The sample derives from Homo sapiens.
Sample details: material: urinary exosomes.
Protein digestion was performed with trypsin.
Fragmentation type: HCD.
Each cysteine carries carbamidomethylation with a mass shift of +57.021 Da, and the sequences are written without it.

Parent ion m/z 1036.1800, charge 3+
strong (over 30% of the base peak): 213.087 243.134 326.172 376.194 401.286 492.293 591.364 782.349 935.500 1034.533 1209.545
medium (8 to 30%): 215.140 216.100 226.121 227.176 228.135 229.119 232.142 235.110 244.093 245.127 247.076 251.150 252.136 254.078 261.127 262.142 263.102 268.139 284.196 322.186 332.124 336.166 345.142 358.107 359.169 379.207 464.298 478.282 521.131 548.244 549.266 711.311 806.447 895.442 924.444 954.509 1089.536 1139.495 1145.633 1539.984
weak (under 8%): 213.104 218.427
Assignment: SQIAIVPQEPVLFNCSIAENIAYGDNSR with an M+1 precursor (30%); alternatively SQIAIVPQEPVLFN(deam)CSIAENIAYGDNSR (25%); alternatively SQIAIVPQ(deam)EPVLFNCSIAENIAYGDNSR (25%); alternatively SQIAIVPQEPVLFNCSIAEN(deam)IAYGDNSR (5%)
Interpreted peaks (first sequence): 376.194 [y3+], 782.349 [y7+], 326.172 [int EPV], 1209.545 [y11+], 216.100 [b2+], 548.244 [y5+], 359.169 [y3-NH3+], 711.311 [y6+], 1145.633 [b11-NH3+], 895.442 [y8+], 245.127 [y2-NH3+]